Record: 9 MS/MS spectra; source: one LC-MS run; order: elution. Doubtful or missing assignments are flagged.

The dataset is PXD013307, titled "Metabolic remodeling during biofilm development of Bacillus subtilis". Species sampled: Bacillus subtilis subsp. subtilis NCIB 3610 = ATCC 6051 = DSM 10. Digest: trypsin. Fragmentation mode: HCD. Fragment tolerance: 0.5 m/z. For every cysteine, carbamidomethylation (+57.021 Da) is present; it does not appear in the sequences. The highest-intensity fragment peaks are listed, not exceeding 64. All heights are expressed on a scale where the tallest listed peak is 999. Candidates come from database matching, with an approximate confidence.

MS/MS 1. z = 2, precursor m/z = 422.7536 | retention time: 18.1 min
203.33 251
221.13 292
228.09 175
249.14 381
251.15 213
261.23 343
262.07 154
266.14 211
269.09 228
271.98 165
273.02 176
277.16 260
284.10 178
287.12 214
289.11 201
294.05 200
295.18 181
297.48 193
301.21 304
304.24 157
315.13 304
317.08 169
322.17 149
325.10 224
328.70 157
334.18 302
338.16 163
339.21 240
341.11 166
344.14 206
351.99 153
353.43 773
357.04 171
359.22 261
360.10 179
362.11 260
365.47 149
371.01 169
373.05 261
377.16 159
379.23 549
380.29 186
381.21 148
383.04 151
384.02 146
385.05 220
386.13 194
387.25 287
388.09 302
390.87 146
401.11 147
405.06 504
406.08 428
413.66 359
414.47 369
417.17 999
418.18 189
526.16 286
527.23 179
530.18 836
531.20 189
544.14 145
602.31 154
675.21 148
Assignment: unidentified

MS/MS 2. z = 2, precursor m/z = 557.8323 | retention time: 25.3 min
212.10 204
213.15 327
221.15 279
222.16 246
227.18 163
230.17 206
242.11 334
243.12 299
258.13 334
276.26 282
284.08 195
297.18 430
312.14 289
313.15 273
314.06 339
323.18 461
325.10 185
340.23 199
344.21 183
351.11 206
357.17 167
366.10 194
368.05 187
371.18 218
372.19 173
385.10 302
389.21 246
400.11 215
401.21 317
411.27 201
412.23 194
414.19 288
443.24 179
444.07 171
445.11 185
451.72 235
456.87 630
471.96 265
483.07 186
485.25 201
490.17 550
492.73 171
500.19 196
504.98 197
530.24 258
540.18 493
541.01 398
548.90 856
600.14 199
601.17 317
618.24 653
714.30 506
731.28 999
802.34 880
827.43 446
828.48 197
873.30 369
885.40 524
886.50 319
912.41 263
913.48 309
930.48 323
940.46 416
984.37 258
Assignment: IVSREELIR, probability 60%
Fragment annotation: {"401.21": "y3", "530.24": "y4", "451.72": "y7 2+", "213.15": "b2", "714.30": "b6", "827.43": "b7", "940.46": "b8", "548.90": "p-H2O 2+", "828.48": "b7 iso1"}

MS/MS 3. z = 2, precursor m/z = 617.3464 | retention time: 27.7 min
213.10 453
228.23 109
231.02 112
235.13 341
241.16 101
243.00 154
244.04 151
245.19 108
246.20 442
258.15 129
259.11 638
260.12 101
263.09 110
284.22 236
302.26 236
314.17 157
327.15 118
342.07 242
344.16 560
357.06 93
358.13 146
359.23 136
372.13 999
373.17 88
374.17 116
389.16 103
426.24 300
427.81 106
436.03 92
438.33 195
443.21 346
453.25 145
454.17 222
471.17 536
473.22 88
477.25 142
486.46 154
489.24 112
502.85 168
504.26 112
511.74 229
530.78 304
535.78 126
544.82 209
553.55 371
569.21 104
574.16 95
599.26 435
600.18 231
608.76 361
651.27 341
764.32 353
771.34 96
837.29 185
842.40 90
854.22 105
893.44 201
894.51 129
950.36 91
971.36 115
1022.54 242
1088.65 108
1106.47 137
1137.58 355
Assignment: no confident match

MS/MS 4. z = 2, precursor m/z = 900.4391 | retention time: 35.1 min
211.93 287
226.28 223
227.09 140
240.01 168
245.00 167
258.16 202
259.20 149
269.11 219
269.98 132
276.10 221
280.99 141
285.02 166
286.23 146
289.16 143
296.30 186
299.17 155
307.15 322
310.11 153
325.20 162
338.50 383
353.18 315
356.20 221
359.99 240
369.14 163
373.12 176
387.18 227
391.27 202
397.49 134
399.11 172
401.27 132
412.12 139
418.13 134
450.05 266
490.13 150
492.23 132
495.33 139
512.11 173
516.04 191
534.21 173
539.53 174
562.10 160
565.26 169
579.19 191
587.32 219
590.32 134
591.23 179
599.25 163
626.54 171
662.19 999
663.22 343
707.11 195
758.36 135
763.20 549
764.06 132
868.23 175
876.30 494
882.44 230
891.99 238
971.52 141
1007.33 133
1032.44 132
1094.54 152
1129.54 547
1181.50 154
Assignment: not identified

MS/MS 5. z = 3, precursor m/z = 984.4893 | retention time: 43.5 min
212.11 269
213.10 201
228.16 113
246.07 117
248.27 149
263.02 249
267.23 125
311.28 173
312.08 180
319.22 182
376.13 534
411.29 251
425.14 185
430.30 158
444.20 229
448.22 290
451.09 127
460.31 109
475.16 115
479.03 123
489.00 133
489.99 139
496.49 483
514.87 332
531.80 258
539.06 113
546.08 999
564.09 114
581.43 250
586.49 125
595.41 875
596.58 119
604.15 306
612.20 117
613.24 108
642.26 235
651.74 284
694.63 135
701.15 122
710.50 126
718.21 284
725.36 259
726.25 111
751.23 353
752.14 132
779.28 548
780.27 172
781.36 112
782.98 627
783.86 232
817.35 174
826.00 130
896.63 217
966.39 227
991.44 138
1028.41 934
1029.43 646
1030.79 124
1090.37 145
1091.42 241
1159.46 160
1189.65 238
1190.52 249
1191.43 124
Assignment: none found

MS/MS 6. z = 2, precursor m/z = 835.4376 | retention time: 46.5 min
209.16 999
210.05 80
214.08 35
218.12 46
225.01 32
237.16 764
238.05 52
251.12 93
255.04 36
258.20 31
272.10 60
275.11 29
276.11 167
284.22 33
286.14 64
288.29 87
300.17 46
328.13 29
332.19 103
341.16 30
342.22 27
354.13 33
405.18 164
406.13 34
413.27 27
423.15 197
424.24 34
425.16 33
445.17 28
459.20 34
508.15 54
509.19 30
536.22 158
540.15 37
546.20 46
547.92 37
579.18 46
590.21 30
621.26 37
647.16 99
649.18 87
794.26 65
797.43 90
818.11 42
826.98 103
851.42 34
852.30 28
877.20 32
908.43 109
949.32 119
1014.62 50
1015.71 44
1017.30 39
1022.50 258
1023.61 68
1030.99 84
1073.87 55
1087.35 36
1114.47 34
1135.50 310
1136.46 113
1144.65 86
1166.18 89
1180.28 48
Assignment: no peptide assigned

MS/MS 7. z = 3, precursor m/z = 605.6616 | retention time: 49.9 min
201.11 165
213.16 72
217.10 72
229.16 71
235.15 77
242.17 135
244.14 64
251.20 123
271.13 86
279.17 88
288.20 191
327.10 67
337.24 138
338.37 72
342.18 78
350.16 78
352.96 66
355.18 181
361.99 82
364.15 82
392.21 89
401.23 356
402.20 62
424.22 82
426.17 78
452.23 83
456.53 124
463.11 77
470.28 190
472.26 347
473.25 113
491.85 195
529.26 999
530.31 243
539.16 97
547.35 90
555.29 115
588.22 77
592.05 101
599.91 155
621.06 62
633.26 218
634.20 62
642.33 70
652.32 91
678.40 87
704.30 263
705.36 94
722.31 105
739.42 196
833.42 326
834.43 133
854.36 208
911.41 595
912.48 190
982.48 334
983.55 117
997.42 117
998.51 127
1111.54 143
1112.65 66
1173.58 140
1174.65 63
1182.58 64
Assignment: no reliable match

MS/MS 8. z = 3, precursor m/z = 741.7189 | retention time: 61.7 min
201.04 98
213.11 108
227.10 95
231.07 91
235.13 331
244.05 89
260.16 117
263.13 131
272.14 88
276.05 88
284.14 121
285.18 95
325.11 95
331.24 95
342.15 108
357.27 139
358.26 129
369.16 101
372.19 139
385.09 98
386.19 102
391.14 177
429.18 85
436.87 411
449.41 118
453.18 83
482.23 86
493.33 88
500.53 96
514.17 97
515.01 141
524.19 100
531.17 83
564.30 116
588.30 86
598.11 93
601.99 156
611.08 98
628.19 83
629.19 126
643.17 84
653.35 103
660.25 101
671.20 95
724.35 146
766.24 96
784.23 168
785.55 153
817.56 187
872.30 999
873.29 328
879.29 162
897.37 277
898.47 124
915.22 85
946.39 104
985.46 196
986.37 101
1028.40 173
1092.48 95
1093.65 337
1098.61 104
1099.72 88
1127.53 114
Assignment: no confident match

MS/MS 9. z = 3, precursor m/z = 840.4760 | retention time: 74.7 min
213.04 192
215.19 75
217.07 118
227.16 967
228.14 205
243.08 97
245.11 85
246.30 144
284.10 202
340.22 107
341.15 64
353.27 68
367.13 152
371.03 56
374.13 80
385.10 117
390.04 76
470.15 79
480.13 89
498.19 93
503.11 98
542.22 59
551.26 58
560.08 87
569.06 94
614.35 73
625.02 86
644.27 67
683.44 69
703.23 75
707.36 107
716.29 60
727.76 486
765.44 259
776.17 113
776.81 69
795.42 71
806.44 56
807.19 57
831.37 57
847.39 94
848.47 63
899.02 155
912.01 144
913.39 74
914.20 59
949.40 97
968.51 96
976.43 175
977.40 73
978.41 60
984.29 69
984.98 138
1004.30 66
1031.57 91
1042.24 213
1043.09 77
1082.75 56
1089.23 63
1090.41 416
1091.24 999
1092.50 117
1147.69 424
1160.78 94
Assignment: IILPDATIALNYMLNRFSNIVK, probability 98%
Mods: none
Calculated mass: 2518.3982 Da
Share of listed intensity explained: 32%
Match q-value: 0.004
From protein: Adenylosuccinate lyase (purB, P12047)
Protein's organism: Bacillus subtilis
Fragment annotation: {"707.36": "y6", "806.44": "y13 2+", "949.40": "y16 2+", "984.98": "y17 2+", "1042.24": "y18 2+", "727.76": "y19 3+", "765.44": "y20 3+", "227.16": "b2", "340.22": "b3", "542.22": "y5-H2O", "1090.41": "y19 2+ or y9"}